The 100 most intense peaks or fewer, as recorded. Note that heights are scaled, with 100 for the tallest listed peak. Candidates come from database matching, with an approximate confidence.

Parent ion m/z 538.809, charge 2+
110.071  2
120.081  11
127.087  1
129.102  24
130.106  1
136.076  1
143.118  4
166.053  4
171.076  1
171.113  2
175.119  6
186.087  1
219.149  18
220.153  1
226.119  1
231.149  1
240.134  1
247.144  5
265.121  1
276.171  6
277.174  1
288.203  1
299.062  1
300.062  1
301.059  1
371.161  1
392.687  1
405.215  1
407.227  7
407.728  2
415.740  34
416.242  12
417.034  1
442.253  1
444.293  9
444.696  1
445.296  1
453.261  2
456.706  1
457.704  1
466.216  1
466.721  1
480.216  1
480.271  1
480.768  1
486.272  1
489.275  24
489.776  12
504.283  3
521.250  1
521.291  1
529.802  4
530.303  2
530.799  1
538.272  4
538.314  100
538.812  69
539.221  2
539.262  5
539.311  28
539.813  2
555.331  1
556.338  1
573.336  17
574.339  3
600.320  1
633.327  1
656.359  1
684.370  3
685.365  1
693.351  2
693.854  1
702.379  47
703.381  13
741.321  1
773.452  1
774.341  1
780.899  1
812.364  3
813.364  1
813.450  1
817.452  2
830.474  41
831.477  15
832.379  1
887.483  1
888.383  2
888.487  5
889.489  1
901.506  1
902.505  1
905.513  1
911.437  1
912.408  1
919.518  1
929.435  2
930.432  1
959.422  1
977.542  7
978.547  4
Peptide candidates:
1. VFKEEGVLR 0.99
Modifications: none | Explained intensity: 67% | Cleavages seen: 7 of 8 | Taxon: Homo sapiens
Labelled peaks: [(120.081, "Imm-F"), (175.119, "y1"), (219.149, "a2"), (220.153, "a2 isotope"), (247.144, "b2"), (276.171, "int FK"), (277.174, "int FK isotope"), (288.203, "y2"), (405.215, "int FKE"), (407.227, "y7-NH3++"), (407.728, "y7-NH3++ isotope"), (415.740, "y7++"), (416.242, "y7++ isotope"), (444.293, "y4"), (445.296, "y4 isotope"), (480.271, "y8-H2O++"), (480.768, "y8-H2O++ isotope"), (486.272, "b4-H2O"), (489.275, "y8++"), (489.776, "y8++ isotope"), (504.283, "b4"), (529.802, "parent-H2O++"), (530.303, "parent-H2O++ isotope"), (538.812, "parent++"), (539.311, "parent++ isotope"), (539.813, "parent++ 2nd isotope"), (555.331, "y5-H2O"), (573.336, "y5"), (574.339, "y5 isotope"), (633.327, "b5"), (684.370, "y6-H2O"), (702.379, "y6"), (703.381, "y6 isotope"), (813.450, "y7-NH3"), (830.474, "y7"), (831.477, "y7 isotope"), (977.542, "y8"), (978.547, "y8 isotope")]

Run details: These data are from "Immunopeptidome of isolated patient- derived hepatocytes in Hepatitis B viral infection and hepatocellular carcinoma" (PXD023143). Sample origin: Homo sapiens. Recorded for this sample: extract: HLA-I bound peptides (immunoprecipitation). Which protease was used? None; the peptides were measured undigested. Mass spectrometer Orbitrap Fusion Lumos, fragmentation HCD.